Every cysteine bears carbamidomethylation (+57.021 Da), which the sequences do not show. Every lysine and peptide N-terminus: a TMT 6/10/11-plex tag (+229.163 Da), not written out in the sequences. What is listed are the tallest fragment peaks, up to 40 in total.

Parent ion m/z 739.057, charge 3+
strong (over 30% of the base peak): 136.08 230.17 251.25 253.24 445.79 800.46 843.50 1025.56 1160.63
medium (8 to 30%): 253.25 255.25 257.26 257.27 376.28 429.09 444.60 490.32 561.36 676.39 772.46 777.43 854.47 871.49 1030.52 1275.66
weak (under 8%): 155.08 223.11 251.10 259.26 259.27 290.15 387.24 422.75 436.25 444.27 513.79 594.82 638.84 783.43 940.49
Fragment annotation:
y1 376.28
y2 490.32
y3 561.36
y4 676.39
y5 777.43
y6 940.49
b5 800.46
b6 871.49
b6²⁺ 436.25
b8 1025.56
b9²⁺ 594.82
b10 1275.66
b5-NH3 783.43
b6-NH3 854.47
a5 772.46
a6 843.50
imm Y 136.08
intact tag 230.17
ID: RQTGQAPGYSYTDANK
Est. probability: 99%
Molecular formula: C90[13C]8H153N25[15N]2O31
Calculated monoisotopic mass: 2214.1435 Da
Share of listed intensity explained: 50%
Bond coverage: 10 of 15
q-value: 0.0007
From protein: Cytochrome c, somatic b (A0A3Q2CAD7)
Position in protein: 41-56
Neutral mass: 2214.149 Da
Cleavage: one end was not made by the enzyme

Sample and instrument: The analysed material came from Cyprinodon variegatus. Recorded for this sample: run type: fraction series; material: liver; sex: male; TMT mix: 5 ethinyl estradiol 100 ng/L pools and 5 solvent control (DMSO) pools; time: 7 days exposure. Enzymatic digestion was performed using trypsin. What were the spectra measured on? LTQ Orbitrap Elite.